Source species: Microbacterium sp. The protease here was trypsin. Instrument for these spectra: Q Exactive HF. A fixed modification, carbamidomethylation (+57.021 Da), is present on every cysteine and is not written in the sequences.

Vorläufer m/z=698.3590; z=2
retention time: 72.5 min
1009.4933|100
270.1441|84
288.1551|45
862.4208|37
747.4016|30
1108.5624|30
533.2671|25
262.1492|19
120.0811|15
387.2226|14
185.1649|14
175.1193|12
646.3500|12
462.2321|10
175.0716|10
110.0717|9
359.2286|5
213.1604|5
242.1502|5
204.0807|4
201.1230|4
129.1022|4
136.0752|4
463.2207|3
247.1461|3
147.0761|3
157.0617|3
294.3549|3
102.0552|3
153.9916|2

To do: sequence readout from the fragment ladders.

Since the precursor at m/z 698.3590 has charge 2+, its neutral mass is 1394.703 Da.

y ions read from the C-terminal end; the starting point is water plus a proton (19.018):
y1 175.1193: +156.1015 = R
y2 262.1492: +87.0299 = S
y4 462.2321: +200.0829 = a gap that may be A + E (this step gives no order)
y5 533.2671: +71.0350 = A
y6 646.3500: +113.0829 = L/I
y7 747.4016: +101.0516 = T
y8 862.4208: +115.0192 = D
y9 1009.4933: +147.0725 = F
y10 1108.5624: +99.0691 = V
Interval from the last y ion to the full peptide (MH+): 287.15 = a gap that may be M + R (this step gives no order)

With a proton (1.007) as the starting point, the b ladder from the N-terminus reads:
b2 175.0716: +174.0643 = maybe S + S
b3 288.1551: +113.0835 = L/I
b4 387.2226: +99.0675 = V

Reading, N- to C-terminus: (174.0643 Da)LVFDTLA(200.0829 Da)SR (unresolved stretches are given as masses). I and L are not distinguished.

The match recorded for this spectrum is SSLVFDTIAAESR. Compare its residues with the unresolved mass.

SS weighs 174.064, for the gap of 174.0643.
AE weighs 200.080, for the gap of 200.0829.
The whole peptide comes to 1394.704 Da, against 1394.703 measured.

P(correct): 99%
Assigned peaks: 102.0552 (imm E); 120.0811 (imm F); 147.0761 (a2); 157.0617 (b2-18); 175.0716 (b2); 175.1193 (y1); 185.1649 (int. LV-28); 201.1230 (int. SL); 213.1604 (int. LV); 247.1461 (int. VF); 262.1492 (y2); 270.1441 (b3-18); 288.1551 (b3); 359.2286 (a4); 387.2226 (b4); 462.2321 (y4); 463.2207 (int. VFDT); 533.2671 (y5); 646.3500 (y6); 747.4016 (y7); 862.4208 (y8); 1009.4933 (y9); 1108.5624 (y10)